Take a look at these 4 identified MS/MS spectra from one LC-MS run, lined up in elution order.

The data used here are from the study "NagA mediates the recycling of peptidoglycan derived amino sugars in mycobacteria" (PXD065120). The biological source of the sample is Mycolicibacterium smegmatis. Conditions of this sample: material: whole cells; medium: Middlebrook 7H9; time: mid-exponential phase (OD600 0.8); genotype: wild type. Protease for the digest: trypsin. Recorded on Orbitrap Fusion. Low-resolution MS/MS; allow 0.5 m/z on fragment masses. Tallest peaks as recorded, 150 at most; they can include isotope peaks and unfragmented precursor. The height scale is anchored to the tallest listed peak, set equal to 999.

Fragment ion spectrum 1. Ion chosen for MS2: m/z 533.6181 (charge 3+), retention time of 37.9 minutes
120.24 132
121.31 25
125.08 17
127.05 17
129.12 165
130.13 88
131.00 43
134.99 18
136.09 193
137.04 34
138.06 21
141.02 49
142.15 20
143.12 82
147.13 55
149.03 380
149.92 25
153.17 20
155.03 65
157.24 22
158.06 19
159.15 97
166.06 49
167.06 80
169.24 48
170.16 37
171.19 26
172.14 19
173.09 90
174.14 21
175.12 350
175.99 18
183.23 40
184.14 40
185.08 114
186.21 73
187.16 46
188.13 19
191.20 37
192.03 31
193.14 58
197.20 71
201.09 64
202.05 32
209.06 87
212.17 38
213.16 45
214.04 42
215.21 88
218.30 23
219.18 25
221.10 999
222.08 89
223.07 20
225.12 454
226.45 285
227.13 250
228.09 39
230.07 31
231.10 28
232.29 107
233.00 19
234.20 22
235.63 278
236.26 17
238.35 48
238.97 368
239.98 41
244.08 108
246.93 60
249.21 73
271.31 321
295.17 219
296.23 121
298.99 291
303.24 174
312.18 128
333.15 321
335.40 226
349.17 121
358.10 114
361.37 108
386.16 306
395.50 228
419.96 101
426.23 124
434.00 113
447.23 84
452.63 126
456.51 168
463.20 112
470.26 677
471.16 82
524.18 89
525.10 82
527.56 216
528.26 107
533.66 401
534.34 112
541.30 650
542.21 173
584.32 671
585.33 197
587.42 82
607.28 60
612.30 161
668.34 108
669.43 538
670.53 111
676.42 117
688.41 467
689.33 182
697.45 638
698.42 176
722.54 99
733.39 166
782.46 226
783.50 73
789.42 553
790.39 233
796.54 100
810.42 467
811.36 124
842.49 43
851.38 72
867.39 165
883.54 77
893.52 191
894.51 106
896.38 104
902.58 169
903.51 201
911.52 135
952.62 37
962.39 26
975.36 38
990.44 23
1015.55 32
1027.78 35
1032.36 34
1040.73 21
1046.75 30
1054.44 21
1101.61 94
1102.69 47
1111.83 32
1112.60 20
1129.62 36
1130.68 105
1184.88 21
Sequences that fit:
#1 SRPGEGILTFAHTGR 99%
Labelled peaks: 175.12 y1 +R, 232.29 y2 +G, 333.15 y3 +T, 470.26 y4 +H, 235.63 y4(2+), 541.30 y5 +A, 271.31 y5(2+), 688.41 y6 +F, 789.42 y7 +T, 902.58 y8 +L, 1015.55 y9 +I, 244.08 b2 +SR, 584.32 b6, 697.45 b7 +I, 349.17 b7(2+), 810.42 b8 +L, 911.52 b9 +T, 456.51 b9(2+), 1129.62 b11 +FA, 227.13 b2-17, 893.52 b9-18, 120.24 immonium F, 471.16 y4 M+1, 542.21 y5 M+1, 585.33 b6 M+1, 689.33 y6 M+1, 698.42 b7 M+1, 790.39 y7 M+1, 811.36 b8 M+1, 894.51 b9-18 M+1

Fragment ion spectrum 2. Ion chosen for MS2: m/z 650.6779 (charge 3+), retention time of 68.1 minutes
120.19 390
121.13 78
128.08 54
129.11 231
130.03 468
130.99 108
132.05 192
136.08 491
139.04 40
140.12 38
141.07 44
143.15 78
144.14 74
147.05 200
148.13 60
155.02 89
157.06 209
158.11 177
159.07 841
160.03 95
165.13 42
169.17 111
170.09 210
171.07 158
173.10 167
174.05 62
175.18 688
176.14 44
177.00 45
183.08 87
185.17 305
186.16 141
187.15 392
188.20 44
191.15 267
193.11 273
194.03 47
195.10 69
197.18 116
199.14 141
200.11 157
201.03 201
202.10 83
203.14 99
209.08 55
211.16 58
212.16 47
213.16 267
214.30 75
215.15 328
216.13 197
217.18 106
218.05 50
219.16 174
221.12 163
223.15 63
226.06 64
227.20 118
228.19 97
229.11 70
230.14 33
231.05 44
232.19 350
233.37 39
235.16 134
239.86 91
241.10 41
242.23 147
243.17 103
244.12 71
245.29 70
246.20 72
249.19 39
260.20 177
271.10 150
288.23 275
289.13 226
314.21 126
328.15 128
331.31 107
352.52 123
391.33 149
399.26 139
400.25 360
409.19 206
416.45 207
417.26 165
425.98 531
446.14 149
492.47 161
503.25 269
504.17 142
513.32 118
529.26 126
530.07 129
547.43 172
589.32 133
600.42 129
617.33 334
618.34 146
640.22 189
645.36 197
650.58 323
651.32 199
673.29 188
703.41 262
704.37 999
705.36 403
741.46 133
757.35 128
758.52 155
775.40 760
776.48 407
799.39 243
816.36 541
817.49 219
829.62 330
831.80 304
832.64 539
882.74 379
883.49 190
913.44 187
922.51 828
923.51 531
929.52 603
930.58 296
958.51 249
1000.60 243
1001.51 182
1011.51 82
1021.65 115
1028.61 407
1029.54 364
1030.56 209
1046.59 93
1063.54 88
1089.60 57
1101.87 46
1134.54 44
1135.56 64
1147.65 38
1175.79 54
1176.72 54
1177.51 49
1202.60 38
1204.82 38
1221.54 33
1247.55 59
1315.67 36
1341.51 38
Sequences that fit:
#1 WTGTRVDLVFASNSQLR 99%
Labelled peaks: 175.18 y1 +R, 288.23 y2 +L, 503.25 y4 +SQ, 617.33 y5 +N, 704.37 y6 +S, 775.40 y7 +A, 922.51 y8 +F, 1021.65 y9 +V, 1134.54 y10 +L, 882.74 y16(2+), 446.14 b4, 816.36 b7 +RVD, 929.52 b8 +L, 1028.61 b9 +V, 399.26 y3-17, 799.39 b7-17, 1315.67 b12-18, 260.20 a2, 831.80 b15(2+) or y15(2+), 120.19 immonium F, 159.07 immonium W, 618.34 y5 M+1, 705.36 y6 M+1, 776.48 y7 M+1, 817.49 b7 M+1, 923.51 y8 M+1, 930.58 b8 M+1

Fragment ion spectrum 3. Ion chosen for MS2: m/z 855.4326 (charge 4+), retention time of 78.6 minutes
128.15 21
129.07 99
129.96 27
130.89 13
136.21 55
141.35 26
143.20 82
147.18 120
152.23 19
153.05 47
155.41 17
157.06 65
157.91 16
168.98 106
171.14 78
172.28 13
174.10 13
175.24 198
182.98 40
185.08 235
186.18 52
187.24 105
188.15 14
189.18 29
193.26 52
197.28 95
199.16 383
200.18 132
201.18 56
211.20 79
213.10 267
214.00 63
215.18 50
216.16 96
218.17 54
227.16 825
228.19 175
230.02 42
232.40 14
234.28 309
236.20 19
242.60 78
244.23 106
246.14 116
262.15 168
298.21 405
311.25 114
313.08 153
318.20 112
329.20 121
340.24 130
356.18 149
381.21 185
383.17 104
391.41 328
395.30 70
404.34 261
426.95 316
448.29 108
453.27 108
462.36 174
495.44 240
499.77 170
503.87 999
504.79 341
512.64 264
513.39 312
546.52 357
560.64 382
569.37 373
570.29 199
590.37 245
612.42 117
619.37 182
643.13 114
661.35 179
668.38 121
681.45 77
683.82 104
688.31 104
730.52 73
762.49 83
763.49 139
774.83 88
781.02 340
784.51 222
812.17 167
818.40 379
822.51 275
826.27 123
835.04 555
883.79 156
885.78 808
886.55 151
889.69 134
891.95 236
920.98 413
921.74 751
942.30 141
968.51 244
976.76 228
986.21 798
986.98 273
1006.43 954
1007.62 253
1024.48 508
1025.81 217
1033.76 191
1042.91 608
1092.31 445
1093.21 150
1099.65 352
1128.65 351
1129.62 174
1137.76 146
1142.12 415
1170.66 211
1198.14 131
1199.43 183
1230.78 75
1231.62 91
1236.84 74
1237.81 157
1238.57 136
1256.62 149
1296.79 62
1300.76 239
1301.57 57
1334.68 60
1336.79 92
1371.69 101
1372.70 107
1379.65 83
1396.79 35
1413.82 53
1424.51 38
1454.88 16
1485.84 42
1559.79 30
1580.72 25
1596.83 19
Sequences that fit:
#1 RPALNNDAATIVVLSTDGYSREDALDAGEGLSK 98%
Labelled peaks: 147.18 y1 +K, 234.28 y2 +S, 404.34 y4 +GL, 590.37 y6 +GE, 661.35 y7 +A, 889.69 y9 +LD, 891.95 y17(2+), 986.21 y19(2+) +ST, 1042.91 y20(2+) +L, 1092.31 y21(2+) +V, 1198.14 y23(2+) +IV, 391.41 b7(2+), 426.95 b8(2+) +A, 462.36 b9(2+) +A, 1024.48 b10 +T, 1137.76 b11 +I, 569.37 b11(2+), 1236.84 b12 +V, 668.38 b13(2+) +V, 1379.65 b26(2+), 216.16 y2-18, 329.20 y3-18, 129.07 a1 or y1-18, 136.21 immonium Y

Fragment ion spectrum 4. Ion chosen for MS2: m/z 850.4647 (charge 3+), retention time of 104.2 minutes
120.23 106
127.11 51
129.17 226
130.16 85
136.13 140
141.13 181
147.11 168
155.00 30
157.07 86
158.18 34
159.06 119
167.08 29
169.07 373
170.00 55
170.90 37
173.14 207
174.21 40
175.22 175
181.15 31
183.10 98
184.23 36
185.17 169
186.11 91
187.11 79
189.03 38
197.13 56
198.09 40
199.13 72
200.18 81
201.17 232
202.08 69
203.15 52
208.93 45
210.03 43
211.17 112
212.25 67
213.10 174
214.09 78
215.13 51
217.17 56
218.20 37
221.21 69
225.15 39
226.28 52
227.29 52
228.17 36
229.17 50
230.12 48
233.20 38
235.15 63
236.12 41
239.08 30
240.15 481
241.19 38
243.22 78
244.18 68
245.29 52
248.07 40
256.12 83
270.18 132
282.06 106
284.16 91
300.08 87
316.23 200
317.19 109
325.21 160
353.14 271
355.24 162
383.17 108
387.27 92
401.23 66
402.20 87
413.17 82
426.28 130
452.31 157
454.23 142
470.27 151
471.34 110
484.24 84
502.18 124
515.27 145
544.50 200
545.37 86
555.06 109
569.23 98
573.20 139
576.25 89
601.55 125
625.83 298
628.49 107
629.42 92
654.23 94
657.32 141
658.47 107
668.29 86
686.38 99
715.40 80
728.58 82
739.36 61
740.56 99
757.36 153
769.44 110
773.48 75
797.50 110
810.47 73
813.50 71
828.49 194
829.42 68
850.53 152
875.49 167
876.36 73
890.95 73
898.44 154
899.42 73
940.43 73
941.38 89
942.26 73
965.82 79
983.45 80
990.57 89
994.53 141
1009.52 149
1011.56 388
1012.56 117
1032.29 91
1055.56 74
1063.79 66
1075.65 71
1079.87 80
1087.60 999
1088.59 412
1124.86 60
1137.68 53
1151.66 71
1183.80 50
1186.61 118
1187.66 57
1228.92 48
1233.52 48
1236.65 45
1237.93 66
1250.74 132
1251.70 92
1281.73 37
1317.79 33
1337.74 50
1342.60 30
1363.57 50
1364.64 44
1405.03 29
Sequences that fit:
#1 NKPAFAPDGIPAALVPDSMAALAALK 98%
Labelled peaks: 147.11 y1 +K, 402.20 y4 +AAL, 515.27 y5 +L, 657.32 y7 +AA, 875.49 y9 +SM, 990.57 y10 +D, 1087.60 y11 +P, 544.50 y11(2+), 1186.61 y12 +V, 686.38 y14(2+) +AL, 898.44 b9, 1011.56 b10 +I, 555.06 b11(2+) +P, 1250.74 b13 +AA, 625.83 b13(2+), 1281.73 y13-18, 225.15 b2-18, 994.53 b10-17, 876.36 y9 M+1, 899.42 b9 M+1, 1012.56 b10 M+1, 1088.59 y11 M+1, 1187.66 y12 M+1, 1251.70 b13 M+1